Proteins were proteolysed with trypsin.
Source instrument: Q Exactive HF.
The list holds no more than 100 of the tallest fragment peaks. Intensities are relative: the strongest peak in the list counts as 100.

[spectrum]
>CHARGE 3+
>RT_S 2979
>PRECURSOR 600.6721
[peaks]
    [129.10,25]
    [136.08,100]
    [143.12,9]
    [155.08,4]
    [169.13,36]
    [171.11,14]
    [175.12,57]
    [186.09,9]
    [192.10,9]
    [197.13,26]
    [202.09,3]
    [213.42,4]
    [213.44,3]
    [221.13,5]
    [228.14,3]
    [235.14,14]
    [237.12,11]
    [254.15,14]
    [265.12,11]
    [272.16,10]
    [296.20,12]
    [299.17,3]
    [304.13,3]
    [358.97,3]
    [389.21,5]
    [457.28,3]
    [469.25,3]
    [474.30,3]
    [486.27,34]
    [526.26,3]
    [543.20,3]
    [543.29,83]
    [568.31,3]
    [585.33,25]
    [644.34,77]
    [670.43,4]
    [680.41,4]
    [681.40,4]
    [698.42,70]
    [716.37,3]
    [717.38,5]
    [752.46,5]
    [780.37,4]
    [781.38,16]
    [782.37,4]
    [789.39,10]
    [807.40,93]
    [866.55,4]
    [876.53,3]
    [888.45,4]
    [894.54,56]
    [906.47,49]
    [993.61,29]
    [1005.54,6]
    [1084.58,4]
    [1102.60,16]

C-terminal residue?
Arginine (R)

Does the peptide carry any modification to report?
No, none to report.

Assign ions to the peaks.
136.08 -> immonium Y; 807.40 -> y_7; 543.29 -> y_5; 644.34 -> y_6; 698.42 -> b_7; 175.12 -> y_1; 894.54 -> b_9; 906.47 -> y_8; 169.13 -> internal PV-CO; 486.27 -> y_4; 993.61 -> b_10; 197.13 -> internal PV; 585.33 -> b_6; 1102.60 -> y_10; 254.15 -> internal GPV; 296.20 -> internal PVV; 237.12 -> internal YT-CO; 265.12 -> internal YT; 789.39 -> y_7-H2O; 272.16 -> internal ATV; 186.09 -> internal GQ; 1005.54 -> y_9; 389.21 -> y_3; 670.43 -> a_7; 155.08 -> internal GP; 680.41 -> b_7-H2O; 681.40 -> b_7-NH3; 1084.58 -> y_10-H2O; 888.45 -> y_8-H2O; 568.31 -> b_6-NH3; 876.53 -> b_9-H2O; 299.17 -> internal GQL; 526.26 -> y_5-NH3; 457.28 -> b_5

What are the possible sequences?
KATVGQLPVVYTGPVDR [0.99]

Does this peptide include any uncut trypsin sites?
The enzyme failed to cut after K1, giving a count of 1.

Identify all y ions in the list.
y1, y3, y4, y5, y6, y7, y8, y9 and y10.

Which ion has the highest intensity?
The peak at m/z 136.08 is the ion immonium Y, which here means the immonium ion of tyrosine.

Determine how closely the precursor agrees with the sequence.
Using the theoretical m/z of 600.6720, one obtains an error of +0.2 ppm.